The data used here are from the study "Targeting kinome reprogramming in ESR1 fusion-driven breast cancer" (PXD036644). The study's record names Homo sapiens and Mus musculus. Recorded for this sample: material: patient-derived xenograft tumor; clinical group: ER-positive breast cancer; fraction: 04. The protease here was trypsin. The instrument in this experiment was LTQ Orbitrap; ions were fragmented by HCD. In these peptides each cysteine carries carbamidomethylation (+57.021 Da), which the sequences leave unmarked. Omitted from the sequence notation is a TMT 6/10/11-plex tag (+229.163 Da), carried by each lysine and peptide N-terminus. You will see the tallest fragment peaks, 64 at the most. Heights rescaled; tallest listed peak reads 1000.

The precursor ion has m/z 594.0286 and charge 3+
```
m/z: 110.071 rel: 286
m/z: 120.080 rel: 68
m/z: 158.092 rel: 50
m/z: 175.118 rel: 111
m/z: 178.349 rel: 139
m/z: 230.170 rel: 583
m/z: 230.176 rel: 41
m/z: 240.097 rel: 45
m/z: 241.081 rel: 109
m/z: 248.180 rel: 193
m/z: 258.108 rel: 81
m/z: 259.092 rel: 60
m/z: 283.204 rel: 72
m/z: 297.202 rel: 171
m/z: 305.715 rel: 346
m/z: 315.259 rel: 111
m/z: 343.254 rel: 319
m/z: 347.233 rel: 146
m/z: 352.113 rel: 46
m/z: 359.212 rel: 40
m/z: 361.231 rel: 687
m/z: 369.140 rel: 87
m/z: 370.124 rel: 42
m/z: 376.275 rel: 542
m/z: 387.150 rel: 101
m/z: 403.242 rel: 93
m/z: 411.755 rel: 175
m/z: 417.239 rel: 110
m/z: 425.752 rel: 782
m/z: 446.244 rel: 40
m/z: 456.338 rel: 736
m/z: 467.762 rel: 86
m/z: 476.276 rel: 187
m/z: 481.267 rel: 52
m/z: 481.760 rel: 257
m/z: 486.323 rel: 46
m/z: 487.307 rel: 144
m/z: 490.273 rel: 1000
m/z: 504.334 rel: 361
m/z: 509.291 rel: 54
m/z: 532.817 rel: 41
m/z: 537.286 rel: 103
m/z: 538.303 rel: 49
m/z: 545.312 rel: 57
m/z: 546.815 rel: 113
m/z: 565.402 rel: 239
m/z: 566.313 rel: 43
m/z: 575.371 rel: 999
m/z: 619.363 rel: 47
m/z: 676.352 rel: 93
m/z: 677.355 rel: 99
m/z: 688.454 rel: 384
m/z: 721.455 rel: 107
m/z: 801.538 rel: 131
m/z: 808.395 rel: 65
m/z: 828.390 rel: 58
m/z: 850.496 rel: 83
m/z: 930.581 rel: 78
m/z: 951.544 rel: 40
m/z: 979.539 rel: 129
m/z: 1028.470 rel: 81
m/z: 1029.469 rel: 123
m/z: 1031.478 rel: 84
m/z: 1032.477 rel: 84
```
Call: ILHQEELIAQK (0.99)
Chemical formula: C75[13C]8H140N18[15N]2O22; Monoisotopic mass: 1779.0660 Da; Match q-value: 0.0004; Measured neutral mass: 1779.064 Da; Termini: one end was not made by the enzyme; Order taken from the database: none
Annotated peaks: y1 376.28; y2 504.33; y3 575.37; y4 688.45; y5 801.54; y6 930.58; b1 343.25; b2 456.34; b3++ 297.20; b4 721.46; b4++ 361.23; b5 850.50; b5++ 425.75; b6 979.54; b6++ 490.27; b7++ 546.82; y2-H2O 486.32; y2-NH3 487.31; b5-NH3++ 417.24; b6-H2O++ 481.27; b6-NH3++ 481.76; b7-NH3++ 538.30; a1 315.26; a3 565.40; a6 951.54; QE-H2O internal 240.10; EE-H2O internal 241.08; QE internal 258.11; EE internal 259.09; QEE-H2O internal 369.14; QEE internal 387.15; imm(H) 110.07; cleaved tag 230.17